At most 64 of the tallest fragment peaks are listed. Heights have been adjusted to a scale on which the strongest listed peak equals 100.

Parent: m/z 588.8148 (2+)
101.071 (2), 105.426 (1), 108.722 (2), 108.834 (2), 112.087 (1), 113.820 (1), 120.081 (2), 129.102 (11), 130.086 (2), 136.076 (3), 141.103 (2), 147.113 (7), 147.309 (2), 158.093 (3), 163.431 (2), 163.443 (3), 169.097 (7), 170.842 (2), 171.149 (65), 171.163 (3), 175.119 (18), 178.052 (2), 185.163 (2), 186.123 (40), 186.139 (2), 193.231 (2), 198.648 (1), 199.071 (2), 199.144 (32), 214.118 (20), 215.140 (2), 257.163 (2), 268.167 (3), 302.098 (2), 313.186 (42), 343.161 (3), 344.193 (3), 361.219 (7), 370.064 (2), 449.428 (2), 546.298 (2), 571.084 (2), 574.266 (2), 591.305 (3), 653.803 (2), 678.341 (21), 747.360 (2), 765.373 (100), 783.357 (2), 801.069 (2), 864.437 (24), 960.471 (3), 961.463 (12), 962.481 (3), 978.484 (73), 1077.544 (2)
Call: VVNVSSTESVR
Match probability: 0.99
Elemental formula: C48H85N15O19
Calculated monoisotopic mass: 1175.6146 Da
Precursor error: +0.4 ppm
Bond coverage: 8 of 10
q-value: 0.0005
Labelled peaks: 175.119 (y1), 361.219 (y3), 591.305 (y5), 678.341 (y6), 765.373 (y7), 864.437 (y8), 978.484 (y9), 1077.544 (y10), 199.144 (b2), 313.186 (b3), 158.093 (y1-NH3), 257.163 (y2-NH3), 344.193 (y3-NH3), 747.360 (y7-H2O), 960.471 (y9-H2O), 961.463 (y9-NH3), 171.149 (a2), 186.123 (internal VN-CO), 214.118 (internal VN), 112.087 (imm R-NH3)

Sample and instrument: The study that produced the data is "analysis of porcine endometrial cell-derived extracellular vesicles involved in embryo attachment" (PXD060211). This one is from Sus scrofa domesticus. Proteins were proteolysed with trypsin. Tandem mass spectra were obtained on Q Exactive.